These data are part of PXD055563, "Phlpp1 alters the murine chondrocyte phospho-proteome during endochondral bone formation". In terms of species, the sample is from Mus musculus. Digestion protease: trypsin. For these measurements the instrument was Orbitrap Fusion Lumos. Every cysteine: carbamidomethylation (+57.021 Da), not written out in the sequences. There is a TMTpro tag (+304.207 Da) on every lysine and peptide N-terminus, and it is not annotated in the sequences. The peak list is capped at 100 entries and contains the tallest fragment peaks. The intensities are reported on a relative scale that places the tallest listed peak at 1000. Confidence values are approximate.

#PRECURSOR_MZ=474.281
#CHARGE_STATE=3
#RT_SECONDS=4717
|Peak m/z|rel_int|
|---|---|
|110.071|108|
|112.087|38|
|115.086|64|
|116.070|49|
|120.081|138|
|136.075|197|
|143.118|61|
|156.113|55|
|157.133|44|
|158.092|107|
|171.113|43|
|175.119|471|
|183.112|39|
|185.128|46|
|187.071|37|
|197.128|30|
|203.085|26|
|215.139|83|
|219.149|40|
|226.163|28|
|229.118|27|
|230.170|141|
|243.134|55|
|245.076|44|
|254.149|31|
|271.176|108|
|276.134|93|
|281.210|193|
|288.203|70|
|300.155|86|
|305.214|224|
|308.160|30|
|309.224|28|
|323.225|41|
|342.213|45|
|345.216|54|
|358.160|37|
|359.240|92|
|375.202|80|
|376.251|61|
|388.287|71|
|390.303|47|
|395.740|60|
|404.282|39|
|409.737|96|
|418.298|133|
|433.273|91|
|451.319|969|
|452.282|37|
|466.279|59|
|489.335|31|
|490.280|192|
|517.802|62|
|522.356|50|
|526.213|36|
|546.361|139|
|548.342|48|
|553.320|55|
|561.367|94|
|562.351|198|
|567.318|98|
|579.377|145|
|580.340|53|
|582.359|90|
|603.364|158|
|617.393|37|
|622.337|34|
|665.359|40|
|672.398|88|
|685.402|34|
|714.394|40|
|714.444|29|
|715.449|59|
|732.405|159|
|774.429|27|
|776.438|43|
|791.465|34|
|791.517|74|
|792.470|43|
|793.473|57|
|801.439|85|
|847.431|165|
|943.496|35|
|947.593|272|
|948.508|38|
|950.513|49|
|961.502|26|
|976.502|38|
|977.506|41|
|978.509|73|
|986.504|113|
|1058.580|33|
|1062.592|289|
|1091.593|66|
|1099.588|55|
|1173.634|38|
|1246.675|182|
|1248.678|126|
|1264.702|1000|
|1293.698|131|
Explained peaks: 175.119 (y1), 1062.592 (b6), 305.214 (tag ion), 490.280 (y4), 847.431 (y7), 732.405 (y6), 603.364 (y5), 418.298 (b1), 986.504 (y8-NH3), 271.176 (y2-NH3), 158.092 (y1-NH3), 567.318 (b7(2+)), 409.737 (b4(2+)), 359.240 (y3), 672.398 (b3-NH3), 801.439 (b4-NH3), 288.203 (y2), 466.279 (b5(2+)), 345.216 (b3(2+)), 390.303 (a1), 342.213 (y3-NH3), 714.394 (y6-H2O), 112.087 (immonium R-NH3), 358.160 (internal DEI)
Suggested sequence: LRDEIMALR [99%]
PTMs: only the fixed ones | Elemental formula: C55[13C]7H110N16[15N]2O17S | Calculated monoisotopic mass: 1419.8193 Da | Explained intensity: 30% | Cleavages seen: 8 of 8 | From protein: Dystonin (Dst, Q91ZU6) | Precursor neutral mass: 1419.821 Da